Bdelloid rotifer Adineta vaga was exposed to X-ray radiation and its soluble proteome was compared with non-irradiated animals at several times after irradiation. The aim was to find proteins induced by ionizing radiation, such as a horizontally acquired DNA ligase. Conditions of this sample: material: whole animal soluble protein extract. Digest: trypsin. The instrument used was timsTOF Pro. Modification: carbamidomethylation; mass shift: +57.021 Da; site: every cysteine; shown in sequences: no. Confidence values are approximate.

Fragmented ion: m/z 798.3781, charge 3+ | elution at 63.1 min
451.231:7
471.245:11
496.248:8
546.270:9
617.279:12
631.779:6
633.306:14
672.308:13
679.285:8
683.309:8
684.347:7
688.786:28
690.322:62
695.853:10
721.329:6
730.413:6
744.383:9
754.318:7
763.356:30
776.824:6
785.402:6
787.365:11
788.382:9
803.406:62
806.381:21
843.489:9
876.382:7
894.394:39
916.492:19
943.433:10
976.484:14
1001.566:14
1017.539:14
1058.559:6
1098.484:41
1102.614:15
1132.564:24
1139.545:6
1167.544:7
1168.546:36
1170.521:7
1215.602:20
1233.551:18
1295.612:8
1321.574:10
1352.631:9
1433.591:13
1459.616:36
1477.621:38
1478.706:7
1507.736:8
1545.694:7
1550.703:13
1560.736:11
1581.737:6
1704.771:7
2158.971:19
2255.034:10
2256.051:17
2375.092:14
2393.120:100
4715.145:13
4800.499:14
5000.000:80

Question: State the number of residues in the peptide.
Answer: 20 residues in total.

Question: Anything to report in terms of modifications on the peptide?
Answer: No modifications to list.

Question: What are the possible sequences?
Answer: HPVHYEMFGYDTLIGSHFDK [99%]

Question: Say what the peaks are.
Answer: y4+ at 546.270, y5+ at 633.306, y6+ at 690.322, y7+ at 803.406, y8+ at 916.492, y9+ at 1017.539, y10+ at 1132.564, y11+ at 1295.612, y12+ at 1352.631, y18+ at 2158.971, y19+ at 2256.051, b4+ at 471.245, b6+ at 763.356, b7+ at 894.394, b9+ at 1098.484, b11++ at 688.786, b12+ at 1477.621, y6-H2O+ at 672.308, y7-H2O+ at 785.402, b7-H2O+ at 876.382, b12-H2O+ at 1459.616, precursor+ at 2393.120

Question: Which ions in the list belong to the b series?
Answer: b4, b6, b7, b9, b11 and b12.

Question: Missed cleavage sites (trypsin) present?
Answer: The peptide contains none.